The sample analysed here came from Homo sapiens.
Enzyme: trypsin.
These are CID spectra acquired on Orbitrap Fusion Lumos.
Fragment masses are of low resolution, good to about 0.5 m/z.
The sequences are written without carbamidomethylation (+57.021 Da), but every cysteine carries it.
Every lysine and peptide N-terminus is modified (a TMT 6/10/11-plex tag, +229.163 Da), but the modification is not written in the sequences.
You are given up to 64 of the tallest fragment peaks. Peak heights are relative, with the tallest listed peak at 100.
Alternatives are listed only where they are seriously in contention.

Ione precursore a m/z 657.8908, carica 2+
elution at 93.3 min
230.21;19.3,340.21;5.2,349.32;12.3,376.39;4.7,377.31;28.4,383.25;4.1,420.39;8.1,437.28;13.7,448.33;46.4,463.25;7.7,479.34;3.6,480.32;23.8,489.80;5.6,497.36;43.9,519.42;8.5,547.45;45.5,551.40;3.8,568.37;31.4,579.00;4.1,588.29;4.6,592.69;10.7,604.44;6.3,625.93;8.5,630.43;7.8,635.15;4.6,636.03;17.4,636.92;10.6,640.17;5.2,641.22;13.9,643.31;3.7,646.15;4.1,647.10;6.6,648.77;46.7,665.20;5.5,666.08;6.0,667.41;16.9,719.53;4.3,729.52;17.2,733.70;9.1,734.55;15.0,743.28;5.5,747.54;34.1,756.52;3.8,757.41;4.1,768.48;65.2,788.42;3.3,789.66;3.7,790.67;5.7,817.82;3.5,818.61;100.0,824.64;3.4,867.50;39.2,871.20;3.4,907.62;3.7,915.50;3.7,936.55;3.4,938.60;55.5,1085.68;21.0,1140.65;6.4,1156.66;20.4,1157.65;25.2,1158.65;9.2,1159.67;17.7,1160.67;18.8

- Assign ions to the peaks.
  497.36: y5; 568.37: y6 +A; 667.41: y7 +V; 768.48: y8 +T; 867.50: y9 +V; 938.60: y10 +A; 377.31: b1 +F; 448.33: b2 +A; 547.45: b3 +V; 747.54: b5 +TV; 818.61: b6 +A; 915.50: b7 +P; 1140.65: b10 +PGA; 383.25: y4-NH3; 479.34: y5-H2O; 480.32: y5-NH3; 551.40: y6-NH3; 630.43: b4-H2O; 729.52: b5-H2O; 349.32: a1; 420.39: a2; 519.42: a3; 719.53: a5; 648.77: precursor-H2O(2+)

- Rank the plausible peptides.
  FAVTVAPPGAR
Estimated probability: 99%
Lower-ranked matches: none

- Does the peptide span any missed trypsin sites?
  None.

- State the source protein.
  Heterogeneous nuclear ribonucleoprotein U (HNRNPU, Q00839), residues 194 to 204.

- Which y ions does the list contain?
  y5, y6, y7, y8, y9 and y10.

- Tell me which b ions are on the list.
  b1, b2, b3, b5, b6, b7 and b10.